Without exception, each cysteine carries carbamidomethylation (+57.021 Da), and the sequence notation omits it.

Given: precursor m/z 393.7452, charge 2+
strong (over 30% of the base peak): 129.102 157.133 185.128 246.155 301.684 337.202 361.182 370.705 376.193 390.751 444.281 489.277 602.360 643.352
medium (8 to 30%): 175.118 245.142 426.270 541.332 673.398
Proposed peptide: LALKDAR
Est. probability: 99%
PTMs: none | Elemental formula: C34H63N11O10 | Calculated mass: 785.4759 Da | Mass error: -0.1 ppm | Observed mass: 785.476 Da | Specificity: one end was not made by the enzyme
Peak assignments: 157.13 is a2 | 175.12 is y1 | 185.13 is b2 | 245.14 is y4²⁺ | 246.16 is y2 | 301.68 is y5²⁺ | 337.20 is y6²⁺ | 361.18 is y3 | 489.28 is y4 | 541.33 is b5 | 602.36 is y5 | 673.40 is y6

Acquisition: Experimental condition: material: biological traces on historical clothing; extract: SDS-PAGE single band, trypsin digest. The proteins had been digested by trypsin. Measured on Orbitrap Astral.